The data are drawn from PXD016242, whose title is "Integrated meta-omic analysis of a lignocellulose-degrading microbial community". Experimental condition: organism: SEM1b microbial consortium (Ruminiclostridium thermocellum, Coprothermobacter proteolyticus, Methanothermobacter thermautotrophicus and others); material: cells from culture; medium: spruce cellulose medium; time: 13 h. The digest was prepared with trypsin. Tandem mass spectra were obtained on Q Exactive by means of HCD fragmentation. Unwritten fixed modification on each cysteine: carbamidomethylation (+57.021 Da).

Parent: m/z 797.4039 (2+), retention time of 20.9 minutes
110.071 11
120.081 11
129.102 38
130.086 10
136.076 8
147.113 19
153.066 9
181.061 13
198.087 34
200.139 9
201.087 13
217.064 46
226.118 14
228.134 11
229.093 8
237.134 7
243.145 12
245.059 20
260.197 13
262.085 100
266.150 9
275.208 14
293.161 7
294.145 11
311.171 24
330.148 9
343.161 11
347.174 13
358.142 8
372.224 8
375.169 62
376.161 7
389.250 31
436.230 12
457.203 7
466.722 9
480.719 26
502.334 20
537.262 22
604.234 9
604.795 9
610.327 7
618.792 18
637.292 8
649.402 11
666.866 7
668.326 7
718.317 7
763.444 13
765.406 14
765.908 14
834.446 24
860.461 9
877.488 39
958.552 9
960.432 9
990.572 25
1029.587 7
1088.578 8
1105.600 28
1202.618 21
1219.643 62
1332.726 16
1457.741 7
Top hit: M[Oxidation]NINDINNFLNKK
Chance of being right: 0.99
Also possible: none close
Mods: oxidation on M1
Elemental formula: C68H112N20O22S
Explained intensity: 69%
Bond coverage: 11 of 12
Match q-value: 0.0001
Source protein: Acetate kinase (ackA, O52594)
Species: Acetivibrio thermocellus
Order not fixed by the main ion series: M1-N2
Peak identities: 120.081 (F immonium), 129.102 (y1-H2O), 130.086 (y1-NH3), 147.113 (y1), 198.087 (b2-CH4SO), 200.139 (internal NI-CO), 228.134 (internal NI), 229.093 (internal NN), 243.145 (internal NK), 245.059 (b2-NH3), 262.085 (b2), 275.208 (y2), 311.171 (b3-CH4SO), 343.161 (internal IND), 347.174 (a3), 358.142 (b3-NH3), 372.224 (y3-NH3), 375.169 (b3), 376.161 (internal NNF), 389.250 (y3), 457.203 (internal NIND), 502.334 (y4), 604.234 (b5), 610.327 (y10^2+), 649.402 (y5), 666.866 (y11^2+), 763.444 (y6), 765.406 (p-CH4SO^2+), 765.908 (p-CH4SO^2+ 13C), 860.461 (y7-NH3), 877.488 (y7), 990.572 (y8), 1088.578 (y9-NH3), 1105.600 (y9), 1202.618 (y10-NH3), 1219.643 (y10), 1332.726 (y11)